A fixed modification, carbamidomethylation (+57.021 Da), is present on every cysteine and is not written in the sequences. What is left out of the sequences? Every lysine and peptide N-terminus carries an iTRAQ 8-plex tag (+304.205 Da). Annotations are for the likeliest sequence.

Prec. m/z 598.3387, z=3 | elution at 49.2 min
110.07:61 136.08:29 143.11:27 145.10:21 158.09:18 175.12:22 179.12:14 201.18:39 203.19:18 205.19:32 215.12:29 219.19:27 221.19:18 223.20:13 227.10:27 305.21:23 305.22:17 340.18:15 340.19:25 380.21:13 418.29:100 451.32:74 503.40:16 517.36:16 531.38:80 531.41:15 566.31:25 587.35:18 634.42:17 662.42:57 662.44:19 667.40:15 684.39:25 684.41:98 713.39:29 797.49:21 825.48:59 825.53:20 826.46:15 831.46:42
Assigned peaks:
- 110.07: Imm-H
- 136.08: Imm-Y
- 158.09: y1-NH3
- 175.12: y1
- 215.12: y2-NH3
- 227.10: PE internal
- 418.29: b1
- 531.38: b2
- 587.35: y5
- 634.42: a3
- 662.42: b3
- 797.49: a4
- 825.48: b4
- 831.46: y7
Peptide: LLMYHFPELLGR - near certain, 99%
Modifications: only the fixed ones
Bonds covered: 7 of 11
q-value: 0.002
Protein: Maestro heat like repeat family member 1 (MROH1, A0ABI7VTE4)
Order not fixed by the main ion series: F6-P7, E8-G11

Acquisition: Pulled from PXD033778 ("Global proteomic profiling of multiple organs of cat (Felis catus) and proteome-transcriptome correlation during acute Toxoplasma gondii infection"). The sample derives from Felis catus. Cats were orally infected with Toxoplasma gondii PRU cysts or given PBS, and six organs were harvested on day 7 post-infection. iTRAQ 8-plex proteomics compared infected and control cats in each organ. Tissue lysed in urea/thiourea, trypsin digestion, 8-plex iTRAQ labelling, SCX into 20 fractions, nanoLC on C18, TripleTOF 5600 data-dependent acquisition. Recorded for this sample: time: 7 days post-infection. Digestion: trypsin. Instrument: TripleTOF 5600.